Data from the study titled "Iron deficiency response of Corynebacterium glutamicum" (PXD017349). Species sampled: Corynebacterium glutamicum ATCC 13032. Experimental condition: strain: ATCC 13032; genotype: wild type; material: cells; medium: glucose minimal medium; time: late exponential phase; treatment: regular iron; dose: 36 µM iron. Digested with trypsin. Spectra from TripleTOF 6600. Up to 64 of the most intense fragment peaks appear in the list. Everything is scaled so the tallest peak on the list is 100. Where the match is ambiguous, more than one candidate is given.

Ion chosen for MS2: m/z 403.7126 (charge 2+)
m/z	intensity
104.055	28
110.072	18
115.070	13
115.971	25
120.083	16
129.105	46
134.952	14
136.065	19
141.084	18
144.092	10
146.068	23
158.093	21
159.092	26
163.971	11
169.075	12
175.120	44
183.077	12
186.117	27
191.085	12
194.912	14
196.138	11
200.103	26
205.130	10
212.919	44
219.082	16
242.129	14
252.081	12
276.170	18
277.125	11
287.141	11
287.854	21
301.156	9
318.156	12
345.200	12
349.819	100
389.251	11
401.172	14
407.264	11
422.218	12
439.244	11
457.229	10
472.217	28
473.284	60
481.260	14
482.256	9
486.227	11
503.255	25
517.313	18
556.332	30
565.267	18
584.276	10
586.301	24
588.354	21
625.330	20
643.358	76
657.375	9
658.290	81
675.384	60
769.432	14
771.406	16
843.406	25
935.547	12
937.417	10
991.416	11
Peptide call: MSAQLTR, 99%
Elemental formula: C32H59N11O11S
Calculated mass: 805.4116 Da
Mass error: -1.2 ppm
Matched intensity: 18%
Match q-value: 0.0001
Organism: Corynebacterium glutamicum
Neutral mass: 805.411 Da
Ion assignments:
104.055	28	imm. M
110.072	18	?
115.070	13	?
115.971	25	?
120.083	16	?
129.105	46	?
134.952	14	?
136.065	19	?
141.084	18	?
144.092	10	?
146.068	23	?
158.093	21	y1-NH3
159.092	26	?
163.971	11	?
169.075	12	?
175.120	44	y1
183.077	12	?
186.117	27	?
191.085	12	a2
194.912	14	?
196.138	11	?
200.103	26	?
205.130	10	?
212.919	44	?
219.082	16	b2
242.129	14	?
252.081	12	?
276.170	18	y2
277.125	11	?
287.141	11	?
287.854	21	?
301.156	9	?
318.156	12	?
345.200	12	?
349.819	100	?
389.251	11	y3
401.172	14	?
407.264	11	?
422.218	12	?
439.244	11	?
457.229	10	?
472.217	28	?
473.284	60	?
481.260	14	?
482.256	9	?
486.227	11	?
503.255	25	?
517.313	18	y4
556.332	30	?
565.267	18	?
584.276	10	?
586.301	24	?
588.354	21	y5
625.330	20	?
643.358	76	?
657.375	9	y6-H2O
658.290	81	?
675.384	60	y6
769.432	14	?
771.406	16	?
843.406	25	?
935.547	12	?
937.417	10	?
991.416	11	?